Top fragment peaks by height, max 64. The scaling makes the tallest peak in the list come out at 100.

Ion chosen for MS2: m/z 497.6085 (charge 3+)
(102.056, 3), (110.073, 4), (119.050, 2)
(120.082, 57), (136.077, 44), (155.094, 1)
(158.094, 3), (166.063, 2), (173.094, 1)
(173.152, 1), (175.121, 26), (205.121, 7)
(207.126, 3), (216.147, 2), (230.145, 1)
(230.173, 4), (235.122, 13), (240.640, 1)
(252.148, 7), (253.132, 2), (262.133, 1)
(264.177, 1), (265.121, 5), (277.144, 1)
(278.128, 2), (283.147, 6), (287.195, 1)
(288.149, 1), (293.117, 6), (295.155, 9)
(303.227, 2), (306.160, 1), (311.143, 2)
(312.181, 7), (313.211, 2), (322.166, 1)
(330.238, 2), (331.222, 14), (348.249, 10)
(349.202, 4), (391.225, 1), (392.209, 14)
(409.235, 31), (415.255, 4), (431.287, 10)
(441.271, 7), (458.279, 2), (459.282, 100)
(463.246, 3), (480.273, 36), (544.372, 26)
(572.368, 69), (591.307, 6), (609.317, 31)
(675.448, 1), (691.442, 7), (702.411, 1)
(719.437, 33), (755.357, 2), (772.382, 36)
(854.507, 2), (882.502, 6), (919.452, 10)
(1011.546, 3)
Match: [+229.1629]-TQIFYEAPHR
How sure: 0.99
Formula: C66[13C]4H104N17[15N]O18
Precursor mass error: +10.5 ppm
Matched intensity: 92%
Backbone bonds with an ion: 9 of 9
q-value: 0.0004
Species: Desulfitobacterium hafniense
Precursor neutral mass: 1489.804 Da
Cleavage: one end was not made by the enzyme
Order taken from the database: none
Fragment matches: 102.056 = imm. E | 110.073 = imm. H | 120.082 = imm. F | 136.077 = imm. Y | 158.094 = y1-17 | 175.121 = y1 | 205.121 = y3^2 | 207.126 = internal PH-28 | 230.173 = intact tag | 235.122 = internal PH | 240.640 = y4^2 | 265.121 = internal YE-28 | 283.147 = internal FY-28 | 293.117 = internal YE | 295.155 = y2-17 | 303.227 = a1 | 306.160 = internal APH | 311.143 = internal FY | 312.181 = y2 | 331.222 = b1 | 391.225 = y3-18 | 392.209 = y3-17 | 409.235 = y3 | 431.287 = a2 | 441.271 = b2-18 | 459.282 = b2 | 463.246 = y4-17 | 480.273 = y4 | 544.372 = a3 | 572.368 = b3 | 591.307 = y5-18 | 609.317 = y5 | 691.442 = a4 | 702.411 = b4-17 | 719.437 = b4 | 755.357 = y6-17 | 772.382 = y6 | 854.507 = a5 | 882.502 = b5 | 919.452 = y7 | 1011.546 = b6

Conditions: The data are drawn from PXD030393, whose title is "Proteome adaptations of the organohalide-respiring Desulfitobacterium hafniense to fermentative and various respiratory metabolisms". The sample was prepared from Desulfitobacterium hafniense DCB-2. Experimental condition: strain: DCB-2; material: cells; extract: OFF-Gel peptide fraction; fraction: 10. Digestion protease: trypsin. Acquisition: HCD on Orbitrap Fusion Lumos.